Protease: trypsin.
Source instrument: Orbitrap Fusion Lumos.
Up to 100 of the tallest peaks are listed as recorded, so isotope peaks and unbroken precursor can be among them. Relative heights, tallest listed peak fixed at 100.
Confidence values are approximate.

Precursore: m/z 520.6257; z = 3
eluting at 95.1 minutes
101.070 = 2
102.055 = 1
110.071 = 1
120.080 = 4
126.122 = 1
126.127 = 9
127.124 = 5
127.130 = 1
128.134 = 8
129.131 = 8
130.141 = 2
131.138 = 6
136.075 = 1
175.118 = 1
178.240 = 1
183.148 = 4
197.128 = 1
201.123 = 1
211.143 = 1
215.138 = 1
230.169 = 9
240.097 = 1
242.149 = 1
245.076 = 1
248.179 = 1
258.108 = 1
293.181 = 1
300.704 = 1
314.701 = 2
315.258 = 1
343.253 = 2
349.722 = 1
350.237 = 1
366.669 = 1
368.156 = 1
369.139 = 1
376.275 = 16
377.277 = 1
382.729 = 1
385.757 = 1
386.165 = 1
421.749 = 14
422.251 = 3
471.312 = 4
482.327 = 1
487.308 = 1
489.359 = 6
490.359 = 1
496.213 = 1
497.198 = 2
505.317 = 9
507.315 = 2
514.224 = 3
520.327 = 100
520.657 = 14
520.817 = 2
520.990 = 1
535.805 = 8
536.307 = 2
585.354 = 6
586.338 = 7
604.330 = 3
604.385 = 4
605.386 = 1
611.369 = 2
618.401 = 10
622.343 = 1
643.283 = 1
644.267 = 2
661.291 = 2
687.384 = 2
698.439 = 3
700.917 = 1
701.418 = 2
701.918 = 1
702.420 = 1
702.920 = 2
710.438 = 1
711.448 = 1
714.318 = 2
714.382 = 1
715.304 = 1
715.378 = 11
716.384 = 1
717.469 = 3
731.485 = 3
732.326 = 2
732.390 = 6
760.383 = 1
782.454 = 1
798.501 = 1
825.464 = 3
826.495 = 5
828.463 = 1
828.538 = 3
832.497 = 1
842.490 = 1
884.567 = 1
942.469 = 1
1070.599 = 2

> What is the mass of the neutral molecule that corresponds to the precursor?
Using (m/z − 1.00728) × 3, the mass is 1558.855 Da.

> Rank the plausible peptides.
QQEQFAPILEK(tmt)
P(correct): 0.99

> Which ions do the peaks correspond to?
101.070 a1+, 102.055 E immonium, 120.080 F immonium, 126.122 reporter ion, 126.127 reporter ion, 127.124 reporter ion, 127.130 reporter ion, 128.134 reporter ion, 129.131 reporter ion, 130.141 reporter ion, 131.138 reporter ion, 230.169 whole tag, 240.097 b2-NH3+, 368.156 b3-H2O+, 369.139 b3-NH3+, 376.275 y1+, 377.277 y1+ M+1, 386.165 b3+, 487.308 y2-H2O+, 496.213 b4-H2O+, 497.198 b4-NH3+, 505.317 y2+, 514.224 b4+, 618.401 y3+, 643.283 b5-H2O+, 644.267 b5-NH3+, 661.291 b5+, 714.318 b6-H2O+, 715.304 b6-NH3+, 731.485 y4+, 732.326 b6+, 828.538 y5+, 942.469 b8+

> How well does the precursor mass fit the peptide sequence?
Since the calculated m/z is 520.6259, the error works out to -0.3 ppm.

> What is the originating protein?
Fatty acid synthase (FASN, A0ABI7YDG3), residues 1261 to 1271.

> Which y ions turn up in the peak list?
y1, y2, y3, y4 and y5.

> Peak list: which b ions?
b3, b4, b5, b6 and b8.